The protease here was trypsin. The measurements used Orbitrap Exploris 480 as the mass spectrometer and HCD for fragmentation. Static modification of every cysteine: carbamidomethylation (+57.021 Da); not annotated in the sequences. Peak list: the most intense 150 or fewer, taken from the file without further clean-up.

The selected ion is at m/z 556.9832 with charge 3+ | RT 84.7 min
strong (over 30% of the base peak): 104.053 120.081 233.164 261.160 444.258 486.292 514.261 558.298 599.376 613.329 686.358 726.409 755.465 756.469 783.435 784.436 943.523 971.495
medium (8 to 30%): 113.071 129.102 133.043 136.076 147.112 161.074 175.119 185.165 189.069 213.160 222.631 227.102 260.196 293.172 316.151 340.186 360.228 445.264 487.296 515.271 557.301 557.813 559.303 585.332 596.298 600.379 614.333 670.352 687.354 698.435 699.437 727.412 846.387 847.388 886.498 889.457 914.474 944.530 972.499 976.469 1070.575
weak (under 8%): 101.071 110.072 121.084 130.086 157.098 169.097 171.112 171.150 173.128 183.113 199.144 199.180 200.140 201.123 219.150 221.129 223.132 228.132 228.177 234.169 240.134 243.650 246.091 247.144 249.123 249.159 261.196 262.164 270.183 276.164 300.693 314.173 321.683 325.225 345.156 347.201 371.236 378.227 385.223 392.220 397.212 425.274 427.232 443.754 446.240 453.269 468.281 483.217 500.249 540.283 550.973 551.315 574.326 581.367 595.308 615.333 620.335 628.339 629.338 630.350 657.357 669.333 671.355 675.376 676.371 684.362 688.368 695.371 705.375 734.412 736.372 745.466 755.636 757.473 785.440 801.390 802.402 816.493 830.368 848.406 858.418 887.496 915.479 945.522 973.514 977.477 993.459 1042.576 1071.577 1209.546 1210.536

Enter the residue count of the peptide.
It contains 15 residues.

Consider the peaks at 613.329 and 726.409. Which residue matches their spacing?
Taking the difference yields 113.080, in agreement with leucine or isoleucine (L/I), residue mass 113.084.

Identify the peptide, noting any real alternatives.
LRDEVIGMGVLPEIK
Posterior probability: 0.99

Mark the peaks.
104.053	imm. M
129.102	y1-H2O
130.086	y1-NH3
147.112	y1
157.098	internal GV
161.074	internal GM-CO
171.112	internal IG
185.165	internal VI-CO
189.069	internal GM
213.160	internal VI
227.102	internal PE
243.650	y4²⁺
246.091	internal GMG
249.123	b4-NH3²⁺
260.196	y2
270.183	internal VIG
340.186	internal LPE
345.156	internal GMGV
385.223	b3
392.220	b7²⁺
443.754	y8²⁺
453.269	internal LPEI
468.281	y4-H2O
486.292	y4
487.296	y4 isotope
514.261	b4
550.973	parent-H2O³⁺
581.367	y5-H2O
585.332	a5
596.298	b5-NH3
599.376	y5
600.379	y5 isotope
613.329	b5
614.333	b5 isotope
615.333	b5 2nd isotope
698.435	y6
699.437	y6 isotope
705.375	b13²⁺
726.409	b6
727.412	b6 isotope
755.465	y7
756.469	y7 isotope
757.473	y7 2nd isotope
783.435	b7
784.436	b7 isotope
785.440	b7 2nd isotope
886.498	y8
887.496	y8 isotope
914.474	b8
915.479	b8 isotope
943.523	y9
944.530	y9 isotope
971.495	b9
972.499	b9 isotope
1042.576	a10
1070.575	b10
1071.577	b10 isotope
Likely also present: LFVVDTFCGANPATR (3+, m/z 556.61): y1 175.119, b2 261.160, y2 276.164, y3 347.201, b3 360.228, y4 444.258, y5 558.298, b5 574.326, y6 629.338, y7 686.358, y8 846.387, y9 993.459